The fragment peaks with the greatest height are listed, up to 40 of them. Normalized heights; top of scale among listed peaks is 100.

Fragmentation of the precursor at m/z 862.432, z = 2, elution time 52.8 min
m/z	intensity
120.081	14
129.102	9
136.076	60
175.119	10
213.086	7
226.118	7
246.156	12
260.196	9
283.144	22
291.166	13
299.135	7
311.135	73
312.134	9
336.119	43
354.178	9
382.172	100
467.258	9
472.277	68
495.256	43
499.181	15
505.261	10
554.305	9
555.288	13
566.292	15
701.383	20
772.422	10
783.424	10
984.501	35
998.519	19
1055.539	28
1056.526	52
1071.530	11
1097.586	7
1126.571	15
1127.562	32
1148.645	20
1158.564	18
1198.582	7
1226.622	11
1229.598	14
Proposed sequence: [Gln->pyro-Glu]-QAQALASSPDAPVDVSGK
Probability correct: 99%
Elemental formula: C73H118N20O28
Cleavages seen: 10 of 17
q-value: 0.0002
Protein: Heat shock protein 70 family protein (MXAN_5322, Q1D1K1)
Protein's organism: Myxococcus xanthus
Observed mass: 1722.849 Da
Residues the ladder does not order: Q1-Q3, P9-D10, P12-V13, D14-V15, S16-K18
Peak labels: 129.102 = y(1)-H2O, 213.086 = int PD, 283.144 = a(3), 291.166 = y(3), 311.135 = b(3), 354.178 = a(4), 382.172 = b(4), 467.258 = a(5), 495.256 = b(5), 505.261 = y(5), 566.292 = b(6), 701.383 = y(7), 772.422 = y(8), 984.501 = y(10), 1071.530 = y(11), 1158.564 = y(12), 1229.598 = y(13)

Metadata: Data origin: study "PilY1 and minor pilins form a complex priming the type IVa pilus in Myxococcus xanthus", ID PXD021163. Organism: Myxococcus xanthus DK 1622. Experimental condition: strain: DK1622 derivative. The peptides come from proteins digested with trypsin. Which instrument? Q Exactive.